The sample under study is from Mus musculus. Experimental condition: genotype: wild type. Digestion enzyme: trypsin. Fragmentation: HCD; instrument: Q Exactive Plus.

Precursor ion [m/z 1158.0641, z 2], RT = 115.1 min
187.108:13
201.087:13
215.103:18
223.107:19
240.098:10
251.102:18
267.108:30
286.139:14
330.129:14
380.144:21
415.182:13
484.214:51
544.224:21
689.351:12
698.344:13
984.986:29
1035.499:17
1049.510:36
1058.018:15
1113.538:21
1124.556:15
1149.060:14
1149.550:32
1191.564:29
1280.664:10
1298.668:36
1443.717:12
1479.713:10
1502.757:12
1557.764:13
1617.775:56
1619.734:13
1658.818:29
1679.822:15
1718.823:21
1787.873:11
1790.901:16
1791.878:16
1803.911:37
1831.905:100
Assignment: DVAEEITNYRPTIDTLHEQA, 99%
Modifications: none | Formula: C99H155N27O37 | Theoretical neutral mass: 2314.1077 Da | Mass error: +2.6 ppm | Backbone bonds with an ion: 16 of 19 | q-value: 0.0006 | Protein match: Spectrin beta chain, non-erythrocytic 1 (Sptbn1, Q62261) | Location: 788-807 | Taxon: Mus musculus | Measured neutral mass: 2314.114 Da | Termini: one end was not made by the enzyme
Peak identities:
187.108:13 (a2)
201.087:13 (y2-17)
215.103:18 (b2)
223.107:19 (?)
240.098:10 (?)
251.102:18 (?)
267.108:30 (int. HE)
286.139:14 (b3)
330.129:14 (y3-17)
380.144:21 (?)
415.182:13 (b4)
484.214:51 (y4)
544.224:21 (b5)
689.351:12 (?)
698.344:13 (y6)
984.986:29 (b17^2)
1035.499:17 (?)
1049.510:36 (b18^2)
1058.018:15 (?)
1113.538:21 (b19^2)
1124.556:15 (y10)
1149.060:14 (p-18^2)
1149.550:32 (p-17^2)
1191.564:29 (b10)
1280.664:10 (y11)
1298.668:36 (?)
1443.717:12 (y12)
1479.713:10 (?)
1502.757:12 (b13)
1557.764:13 (y13)
1617.775:56 (b14)
1619.734:13 (?)
1658.818:29 (y14)
1679.822:15 (?)
1718.823:21 (b15)
1787.873:11 (?)
1790.901:16 (?)
1791.878:16 (?)
1803.911:37 (a16)
1831.905:100 (b16)